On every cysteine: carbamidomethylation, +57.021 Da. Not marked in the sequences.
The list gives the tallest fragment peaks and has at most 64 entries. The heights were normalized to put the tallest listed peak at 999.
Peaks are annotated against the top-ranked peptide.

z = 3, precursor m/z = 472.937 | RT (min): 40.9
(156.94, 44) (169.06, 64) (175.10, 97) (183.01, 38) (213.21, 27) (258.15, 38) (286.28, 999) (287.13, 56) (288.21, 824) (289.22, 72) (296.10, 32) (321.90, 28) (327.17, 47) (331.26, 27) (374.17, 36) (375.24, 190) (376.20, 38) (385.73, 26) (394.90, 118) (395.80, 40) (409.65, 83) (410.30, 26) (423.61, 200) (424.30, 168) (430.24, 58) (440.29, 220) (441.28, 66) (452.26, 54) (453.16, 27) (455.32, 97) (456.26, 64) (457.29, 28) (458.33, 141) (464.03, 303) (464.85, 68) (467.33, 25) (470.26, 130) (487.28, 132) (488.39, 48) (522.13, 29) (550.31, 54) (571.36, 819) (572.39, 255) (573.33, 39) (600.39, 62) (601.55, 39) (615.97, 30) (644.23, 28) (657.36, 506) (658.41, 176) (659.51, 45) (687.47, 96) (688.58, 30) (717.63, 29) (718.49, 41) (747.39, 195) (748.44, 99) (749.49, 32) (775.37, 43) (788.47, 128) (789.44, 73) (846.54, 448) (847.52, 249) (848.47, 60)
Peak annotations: y1 at 175.10, y5^2 or a3 at 286.28, y2 at 288.21, y3 at 375.24, y3 13C at 376.20, y8^2 at 385.73, b9^2 at 423.61, y13^3 at 440.29, b5 at 550.31, y5 at 571.36, y5 13C at 572.39, b7 at 718.49, b8 at 775.37, b9 at 846.54, b9 13C at 847.52
Putative peptide: VDVHVPAGAPVSLR
Reliability: confident, 99%
Mods: none; Monoisotopic mass: 1415.7885 Da; Bond coverage: 9 of 13; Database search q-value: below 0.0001; Species: Cutibacterium granulosum; Precursor neutral mass: 1415.789 Da

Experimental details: Source species: Cutibacterium granulosum DSM 20700. Enzymatic digestion was performed using trypsin. Run on Orbitrap Fusion Lumos, fragmented with CID. Low-resolution MS/MS; allow 0.5 m/z on fragment masses.